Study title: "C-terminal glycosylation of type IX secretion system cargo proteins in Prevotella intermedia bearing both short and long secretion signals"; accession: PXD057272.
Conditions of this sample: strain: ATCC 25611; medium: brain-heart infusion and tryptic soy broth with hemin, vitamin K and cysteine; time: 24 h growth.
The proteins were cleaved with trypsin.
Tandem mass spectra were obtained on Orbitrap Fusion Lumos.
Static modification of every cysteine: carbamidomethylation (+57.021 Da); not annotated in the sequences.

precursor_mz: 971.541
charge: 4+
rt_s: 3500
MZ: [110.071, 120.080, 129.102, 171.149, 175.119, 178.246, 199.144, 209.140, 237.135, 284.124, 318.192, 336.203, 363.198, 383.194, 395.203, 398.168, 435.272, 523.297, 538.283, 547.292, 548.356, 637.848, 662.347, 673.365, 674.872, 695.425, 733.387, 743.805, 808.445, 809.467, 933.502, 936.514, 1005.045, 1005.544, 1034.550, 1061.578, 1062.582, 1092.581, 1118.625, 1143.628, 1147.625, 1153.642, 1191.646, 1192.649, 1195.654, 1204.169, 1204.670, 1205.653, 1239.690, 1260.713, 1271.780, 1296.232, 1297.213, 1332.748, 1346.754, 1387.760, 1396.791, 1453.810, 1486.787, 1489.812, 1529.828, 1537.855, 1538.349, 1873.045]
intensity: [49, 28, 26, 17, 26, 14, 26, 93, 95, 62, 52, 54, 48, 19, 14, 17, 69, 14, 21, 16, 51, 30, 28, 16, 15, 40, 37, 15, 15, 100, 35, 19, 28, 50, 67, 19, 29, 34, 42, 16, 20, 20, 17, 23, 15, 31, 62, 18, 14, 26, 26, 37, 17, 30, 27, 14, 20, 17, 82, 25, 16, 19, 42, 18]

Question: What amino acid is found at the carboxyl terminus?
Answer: That is arginine (R).

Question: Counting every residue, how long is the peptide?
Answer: It has 37 residues.

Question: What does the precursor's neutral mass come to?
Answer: Computed: 3882.135 Da. Method: (m/z − 1.00728) × 4.

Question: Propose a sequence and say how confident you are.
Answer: HVVVIFNPADVTALTALIHSGLKPNQLTSLAALDSTR
How sure: almost certain

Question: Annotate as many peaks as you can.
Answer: {"H immonium": 110.07, "F immonium": 120.08, "internal VV-CO": 171.15, "y1": 175.12, "internal VV": 199.14, "a2": 209.14, "b2": 237.14, "internal PAD": 284.12, "b3-H2O": 318.19, "b3": 336.20, "y3": 363.20, "internal PADV": 383.19, "internal IHSG": 395.20, "internal NPAD": 398.17, "b4": 435.27, "b10-NH3^2": 538.28, "b5": 548.36, "b12-H2O^2": 637.85, "y6": 662.35, "b13-H2O^2": 673.37, "b6": 695.43, "y7": 733.39, "b7": 809.47, "y9": 933.50, "y18^2": 936.51, "y19^2": 1005.05, "y19^2 isotope": 1005.54, "y10": 1034.55, "y20^2": 1061.58, "b10": 1092.58, "y11": 1147.63, "y22^2": 1153.64, "b11": 1191.65, "b11 isotope": 1192.65, "y23-NH3^2": 1195.65, "y23^2": 1204.17, "y23^2 isotope": 1204.67, "y24^2": 1260.71, "y25^2": 1296.23, "y26^2": 1346.75, "y28^2": 1453.81, "y14": 1486.79, "y30^2": 1537.86, "y30^2 isotope": 1538.35}

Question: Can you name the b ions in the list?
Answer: b2, b3, b4, b5, b6, b7, b10 and b11.